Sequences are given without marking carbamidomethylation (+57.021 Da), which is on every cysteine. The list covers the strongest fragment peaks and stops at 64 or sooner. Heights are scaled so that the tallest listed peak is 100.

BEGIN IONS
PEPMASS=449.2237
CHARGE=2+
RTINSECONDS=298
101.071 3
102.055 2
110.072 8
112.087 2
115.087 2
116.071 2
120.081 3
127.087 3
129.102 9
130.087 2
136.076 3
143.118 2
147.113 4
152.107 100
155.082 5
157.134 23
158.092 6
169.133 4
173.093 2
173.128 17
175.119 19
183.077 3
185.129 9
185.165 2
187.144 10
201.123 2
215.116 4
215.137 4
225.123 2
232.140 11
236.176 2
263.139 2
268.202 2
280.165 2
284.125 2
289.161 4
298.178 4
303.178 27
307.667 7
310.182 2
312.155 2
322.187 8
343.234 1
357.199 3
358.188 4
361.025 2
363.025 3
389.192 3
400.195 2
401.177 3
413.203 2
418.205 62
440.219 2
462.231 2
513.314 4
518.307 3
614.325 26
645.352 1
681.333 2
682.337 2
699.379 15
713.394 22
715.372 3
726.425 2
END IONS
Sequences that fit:
  (pyro)-QATK(cr)DAGR, probability 99%
Modified residues: cyclisation to pyroglutamate on the N-terminus and crotonylation on K4 | Elemental formula: C37H60N12O14 | Theoretical neutral mass: 896.4352 Da | Matched intensity: 39% | Backbone bonds with an ion: 6 of 7 | Protein: Chaperone protein DnaK (dnaK, P0A6Z0) | Residues: 152-159 | Protein's organism: Escherichia coli
What each peak is:
175.12 y1+ +R
232.14 y2+ +G
303.18 y3+ +A
418.21 y4+ +D
614.33 y5+ +K(cr)
307.67 y5++
715.37 y6+ +T
358.19 y6++
183.08 b2+ +(pyro)-QA
284.13 b3+ +T
158.09 y1-NH3+
215.12 y2-NH3+
400.20 y4-H2O+
401.18 y4-NH3+
462.23 b4-H2O+
155.08 a2+
440.22 prec-H2O++
413.20 int. TK(cr)D
101.07 immonium Q
112.09 immonium R-NH3

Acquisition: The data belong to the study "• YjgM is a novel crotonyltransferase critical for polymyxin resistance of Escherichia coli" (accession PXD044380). Source organism: Escherichia coli. Recorded for this sample: material: whole-cell protein; genotype: wild type; extract: crotonyl-lysine peptide enrichment. enzyme=trypsin. Instrument: Q Exactive, HCD.